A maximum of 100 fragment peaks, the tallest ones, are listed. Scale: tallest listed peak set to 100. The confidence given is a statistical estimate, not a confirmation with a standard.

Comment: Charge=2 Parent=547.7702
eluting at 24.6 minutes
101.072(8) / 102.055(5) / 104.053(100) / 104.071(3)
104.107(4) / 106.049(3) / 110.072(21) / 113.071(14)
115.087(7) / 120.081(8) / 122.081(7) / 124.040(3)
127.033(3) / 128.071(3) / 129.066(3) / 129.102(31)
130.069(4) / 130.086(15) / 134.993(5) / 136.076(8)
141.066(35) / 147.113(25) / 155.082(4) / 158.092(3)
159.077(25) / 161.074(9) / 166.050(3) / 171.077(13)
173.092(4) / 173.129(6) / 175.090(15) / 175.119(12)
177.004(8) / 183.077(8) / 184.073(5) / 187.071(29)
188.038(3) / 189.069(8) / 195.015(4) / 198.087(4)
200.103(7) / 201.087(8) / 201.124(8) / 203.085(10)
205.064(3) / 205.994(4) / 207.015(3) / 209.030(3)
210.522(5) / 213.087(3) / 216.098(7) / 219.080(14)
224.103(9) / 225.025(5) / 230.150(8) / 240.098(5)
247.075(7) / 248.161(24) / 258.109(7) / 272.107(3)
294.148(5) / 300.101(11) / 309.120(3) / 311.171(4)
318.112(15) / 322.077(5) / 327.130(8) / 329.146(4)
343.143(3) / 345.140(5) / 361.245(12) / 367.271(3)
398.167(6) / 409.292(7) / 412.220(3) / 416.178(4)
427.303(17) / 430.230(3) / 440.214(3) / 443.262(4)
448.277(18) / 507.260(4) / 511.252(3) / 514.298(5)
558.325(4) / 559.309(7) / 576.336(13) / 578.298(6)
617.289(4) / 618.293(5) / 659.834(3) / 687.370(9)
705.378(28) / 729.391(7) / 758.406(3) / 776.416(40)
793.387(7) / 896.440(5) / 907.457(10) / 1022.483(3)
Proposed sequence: ADMAEQSLTK isolated at M+1 (90%) or GMISQAGGVM(+15.99)K (5%)
Different peptides fit this precursor.
Elemental formula: C44H76N12O18S
Calculated monoisotopic mass: 1092.5121 Da
Observed mass: 1093.526 Da (M+1 peak)
Stretches of unproven order: none
Ion assignments, taking the likeliest candidate: 101.072 [Q immonium] | 102.055 [E immonium] | 104.053 [M immonium] | 129.102 [y1-H2O] | 130.086 [y1-NH3] | 147.113 [y1] | 159.077 [a2] | 173.092 [int(AE-CO)] | 173.129 [int(SL-CO)] | 175.090 [int(MA-CO)] | 183.077 [int(AE-H2O)] | 187.071 [b2] | 198.087 [int(QS-H2O)] | 201.087 [int(AE)] | 201.124 [int(SL)] | 203.085 [int(MA)] | 216.098 [int(QS)] | 219.080 [int(DM-CO)] | 230.150 [y2-H2O] | 240.098 [int(EQ-H2O)] | 247.075 [int(DM)] | 248.161 [y2] | 258.109 [int(EQ)] | 300.101 [b3-H2O] | 318.112 [b3] | 327.130 [int(EQS-H2O)] | 329.146 [int(AEQ)] | 345.140 [int(EQS)] | 361.245 [y3] | 416.178 [int(AEQS)] | 430.230 [int(QSLT)] | 448.277 [y4] | 558.325 [y5-H2O] | 559.309 [y5-NH3] | 576.336 [y5] | 687.370 [y6-H2O] | 705.378 [y6] | 758.406 [y7-H2O] | 776.416 [y7] | 907.457 [y8] | 1022.483 [y9]

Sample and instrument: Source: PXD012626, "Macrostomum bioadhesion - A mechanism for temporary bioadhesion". Material from Macrostomum lignano was analysed. Experimental condition: strain: DV1. The enzyme used for digestion was trypsin. Run on Q Exactive, fragmented with HCD.